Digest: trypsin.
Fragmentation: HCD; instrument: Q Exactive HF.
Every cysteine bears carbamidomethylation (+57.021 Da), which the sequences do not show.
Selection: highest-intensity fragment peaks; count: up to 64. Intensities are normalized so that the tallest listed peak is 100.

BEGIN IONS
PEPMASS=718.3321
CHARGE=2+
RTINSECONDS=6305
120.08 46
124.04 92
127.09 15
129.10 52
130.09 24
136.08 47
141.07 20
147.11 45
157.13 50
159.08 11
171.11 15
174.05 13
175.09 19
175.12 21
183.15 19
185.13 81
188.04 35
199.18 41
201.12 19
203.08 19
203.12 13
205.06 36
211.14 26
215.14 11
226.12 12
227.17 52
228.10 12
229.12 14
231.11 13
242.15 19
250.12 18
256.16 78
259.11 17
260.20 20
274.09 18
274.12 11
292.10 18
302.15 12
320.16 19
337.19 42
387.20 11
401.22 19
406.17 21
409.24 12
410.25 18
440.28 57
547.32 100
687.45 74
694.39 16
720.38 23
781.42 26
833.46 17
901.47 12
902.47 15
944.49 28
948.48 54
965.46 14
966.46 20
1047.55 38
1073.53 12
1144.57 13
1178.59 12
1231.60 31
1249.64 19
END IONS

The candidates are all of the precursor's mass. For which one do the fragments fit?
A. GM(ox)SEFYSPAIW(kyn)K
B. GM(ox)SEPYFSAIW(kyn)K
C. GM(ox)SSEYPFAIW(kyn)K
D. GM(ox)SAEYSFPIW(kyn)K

Option D. For the b and y ions, the match counts are 6 for A, 6 for B, 6 for C and 11 for D.

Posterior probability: 0.90
Annotated peaks:
  147.11 y1
  337.19 y2
  547.32 y4
  694.39 y5
  781.42 y6
  944.49 y7
  1073.53 y8
  1144.57 y9
  1231.60 y10
  205.06 b2
  292.10 b3
  129.10 y1-H2O
  130.09 y1-NH3
  320.16 y2-NH3
  141.07 b2-CH4SO
  228.10 b3-CH4SO
  274.09 b3-H2O
  401.22 internal-PIW(kyn)
  120.08 immonium F
  136.08 immonium Y